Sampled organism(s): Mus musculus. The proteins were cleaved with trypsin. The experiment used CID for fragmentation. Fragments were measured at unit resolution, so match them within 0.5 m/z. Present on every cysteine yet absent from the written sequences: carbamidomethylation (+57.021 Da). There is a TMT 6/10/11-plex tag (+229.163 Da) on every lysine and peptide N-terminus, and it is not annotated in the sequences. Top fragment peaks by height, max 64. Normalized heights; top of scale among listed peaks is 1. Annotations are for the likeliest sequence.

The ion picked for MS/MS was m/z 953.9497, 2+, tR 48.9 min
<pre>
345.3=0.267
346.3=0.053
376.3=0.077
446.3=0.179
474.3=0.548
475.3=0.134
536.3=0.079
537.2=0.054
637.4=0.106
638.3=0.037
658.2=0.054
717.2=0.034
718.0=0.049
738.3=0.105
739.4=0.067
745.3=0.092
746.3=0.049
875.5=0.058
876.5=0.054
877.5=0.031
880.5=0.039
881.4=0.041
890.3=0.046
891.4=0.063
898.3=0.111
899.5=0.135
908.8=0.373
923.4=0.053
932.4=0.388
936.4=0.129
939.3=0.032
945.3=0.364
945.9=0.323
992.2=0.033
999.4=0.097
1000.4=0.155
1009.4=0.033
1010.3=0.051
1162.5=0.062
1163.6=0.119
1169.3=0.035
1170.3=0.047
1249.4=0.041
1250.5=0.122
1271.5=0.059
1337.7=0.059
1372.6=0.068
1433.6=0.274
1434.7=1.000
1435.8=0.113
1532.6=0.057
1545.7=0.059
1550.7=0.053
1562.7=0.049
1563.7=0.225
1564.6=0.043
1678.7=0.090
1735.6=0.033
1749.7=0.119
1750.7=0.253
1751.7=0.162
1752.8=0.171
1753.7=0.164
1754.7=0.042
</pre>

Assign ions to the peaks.
b2 at 474.3, p-H2O^2 at 945.3, p-NH3^2 at 945.9, y10 at 1433.6, b1 at 345.3, a2 at 446.3, b2 iso1 at 475.3, y5 at 898.3, y3 at 637.4, y4 at 738.3, y6 at 999.4, b5 at 745.3, y2 at 536.3, y1 at 376.3, y7 at 1162.5, y11-NH3 at 1545.7, b4 at 658.2, y11 at 1562.7, b5 iso1 at 746.3, b6-H2O at 890.3, y8 at 1249.4, y5-NH3 at 881.4, y3 iso1 at 638.3, b8 at 1169.3, b7 at 1009.4

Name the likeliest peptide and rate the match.
DEPSSYTCTTCK
Estimated confidence: 99%
Not ruled out: none

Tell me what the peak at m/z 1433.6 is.
It is y10 at m/z 1433.6: the last 10 residues (PSSYTCTTCK), charge 1+.

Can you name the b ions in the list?
b1, b2, b4, b5, b7 and b8.